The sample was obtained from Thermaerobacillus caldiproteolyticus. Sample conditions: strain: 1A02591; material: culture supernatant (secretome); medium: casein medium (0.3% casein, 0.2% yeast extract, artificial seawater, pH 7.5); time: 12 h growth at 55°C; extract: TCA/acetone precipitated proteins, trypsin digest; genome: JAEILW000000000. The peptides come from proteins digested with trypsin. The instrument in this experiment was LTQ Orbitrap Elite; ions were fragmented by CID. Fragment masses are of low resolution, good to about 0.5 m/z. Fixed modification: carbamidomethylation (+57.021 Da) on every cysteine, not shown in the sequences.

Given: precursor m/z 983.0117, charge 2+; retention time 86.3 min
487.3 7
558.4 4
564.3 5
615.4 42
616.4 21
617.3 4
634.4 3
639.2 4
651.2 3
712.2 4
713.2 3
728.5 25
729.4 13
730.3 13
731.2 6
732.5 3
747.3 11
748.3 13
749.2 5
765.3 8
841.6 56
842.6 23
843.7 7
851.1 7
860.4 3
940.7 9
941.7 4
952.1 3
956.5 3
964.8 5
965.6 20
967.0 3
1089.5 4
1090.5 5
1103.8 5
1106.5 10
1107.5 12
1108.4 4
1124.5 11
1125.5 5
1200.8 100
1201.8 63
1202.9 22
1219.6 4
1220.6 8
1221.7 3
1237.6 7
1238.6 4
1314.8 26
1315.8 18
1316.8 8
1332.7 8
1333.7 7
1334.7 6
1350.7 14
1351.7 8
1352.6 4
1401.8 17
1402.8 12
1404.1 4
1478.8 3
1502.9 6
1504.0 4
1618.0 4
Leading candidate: SCTNTSNPYVLIGAGLVAK, probability 99%
Mods: only the fixed ones
Precursor mass error: +2.6 ppm
Bond coverage: 11 of 18
Protein's organism: Thermaerobacillus caldiproteolyticus
Observed mass: 1964.009 Da
Peptide ends: one end was not made by the enzyme
Residues whose order the peaks leave open: S1-N4, G15-K19
Labelled peaks: 487.3: y5, 558.4: y6, 564.3: b5, 615.4: y7, 616.4: y7 isotope, 634.4: b6-NH3, 651.2: b6, 728.5: y8, 729.4: y8 isotope, 747.3: b7-H2O, 748.3: b7-NH3, 749.2: b7-NH3 isotope, 765.3: b7, 841.6: y9, 842.6: y9 isotope, 940.7: y10, 941.7: y10 isotope, 1103.8: y11, 1106.5: b10-H2O, 1107.5: b10-NH3, 1108.4: b10-NH3 isotope, 1124.5: b10, 1125.5: b10 isotope, 1200.8: y12, 1201.8: y12 isotope, 1219.6: b11-H2O, 1220.6: b11-NH3, 1221.7: b11-NH3 isotope, 1237.6: b11, 1238.6: b11 isotope, 1314.8: y13, 1315.8: y13 isotope, 1332.7: b12-H2O, 1350.7: b12, 1351.7: b12 isotope, 1401.8: y14, 1402.8: y14 isotope, 1478.8: b14, 1502.9: y15, 1504.0: y15 isotope